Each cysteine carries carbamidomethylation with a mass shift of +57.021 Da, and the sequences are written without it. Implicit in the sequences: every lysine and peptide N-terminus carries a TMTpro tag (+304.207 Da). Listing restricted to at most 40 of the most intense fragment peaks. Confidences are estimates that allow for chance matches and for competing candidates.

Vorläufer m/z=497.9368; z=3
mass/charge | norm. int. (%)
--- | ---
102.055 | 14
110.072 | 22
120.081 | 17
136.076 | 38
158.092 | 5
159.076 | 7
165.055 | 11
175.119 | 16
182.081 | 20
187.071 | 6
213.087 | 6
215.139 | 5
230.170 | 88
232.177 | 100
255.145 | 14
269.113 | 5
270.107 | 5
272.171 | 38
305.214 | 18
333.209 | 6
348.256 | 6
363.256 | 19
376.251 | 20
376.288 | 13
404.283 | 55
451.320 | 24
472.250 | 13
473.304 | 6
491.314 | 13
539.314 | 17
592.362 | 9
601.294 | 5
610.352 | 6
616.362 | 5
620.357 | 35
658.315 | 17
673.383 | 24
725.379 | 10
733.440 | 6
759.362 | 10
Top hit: VSELTGEAEPR
Confidence in the match: 0.99
PTMs: only the fixed ones
Molecular formula: C57[13C]7H107N15[15N]2O23
Monoisotopic mass: 1490.7901 Da
Mass error: -1.0 ppm
Bond coverage: 9 of 10
From protein: Nuclear transcription factor Y subunit gamma (NFYC, Q13952)
Position in protein: 324-334
Protein's organism: Homo sapiens
Precursor neutral mass: 1490.789 Da
Stretches of unproven order: A8-E9
Fragment ions: 102.06 is immonium E | 158.09 is y1-NH3 | 175.12 is y1 | 255.15 is y2-NH3 | 272.17 is y2 | 305.21 is tag ion | 376.29 is a1 | 404.28 is b1 | 472.25 is y4 | 473.30 is b2-H2O | 491.31 is b2 | 592.36 is a3 | 601.29 is y5 | 620.36 is b3 | 658.32 is y6 | 733.44 is b4 | 759.36 is y7

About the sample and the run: In terms of species, the sample is from Homo sapiens. Digestion: trypsin. The measurements used Q Exactive as the mass spectrometer and HCD for fragmentation.